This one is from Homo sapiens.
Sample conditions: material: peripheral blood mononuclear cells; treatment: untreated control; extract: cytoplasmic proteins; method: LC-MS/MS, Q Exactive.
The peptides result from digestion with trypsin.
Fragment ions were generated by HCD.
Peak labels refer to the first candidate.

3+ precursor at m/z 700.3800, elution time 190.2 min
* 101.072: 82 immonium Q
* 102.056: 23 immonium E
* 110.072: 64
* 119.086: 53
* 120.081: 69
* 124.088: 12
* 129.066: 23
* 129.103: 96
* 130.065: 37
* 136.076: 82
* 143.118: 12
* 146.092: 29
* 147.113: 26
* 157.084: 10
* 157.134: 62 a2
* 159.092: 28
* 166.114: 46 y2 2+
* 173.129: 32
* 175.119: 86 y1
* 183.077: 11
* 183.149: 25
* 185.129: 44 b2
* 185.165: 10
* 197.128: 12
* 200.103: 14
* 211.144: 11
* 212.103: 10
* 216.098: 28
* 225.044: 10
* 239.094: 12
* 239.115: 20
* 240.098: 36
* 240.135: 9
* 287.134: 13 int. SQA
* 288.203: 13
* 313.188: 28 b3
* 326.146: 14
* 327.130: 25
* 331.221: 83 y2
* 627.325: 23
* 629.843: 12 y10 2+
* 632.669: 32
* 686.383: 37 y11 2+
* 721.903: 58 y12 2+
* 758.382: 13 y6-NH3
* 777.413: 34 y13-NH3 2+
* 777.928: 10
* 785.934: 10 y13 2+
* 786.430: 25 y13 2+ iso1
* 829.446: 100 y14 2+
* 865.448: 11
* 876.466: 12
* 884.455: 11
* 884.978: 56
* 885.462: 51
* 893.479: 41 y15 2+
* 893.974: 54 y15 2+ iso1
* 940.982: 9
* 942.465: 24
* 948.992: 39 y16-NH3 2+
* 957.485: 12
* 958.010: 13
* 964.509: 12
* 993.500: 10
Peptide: LAQQSQALQELISELDRR isolated at M+1, probability 0.90
Mods: none; Formula: C88H152N28O31; Theoretical neutral mass: 2097.1178 Da; Source protein: E3 ubiquitin-protein ligase TRIM21 (TRIM21, P19474); Observed mass: 2098.118 Da (M+1 peak); Residues whose order the peaks leave open: L1-A2, Q9-D16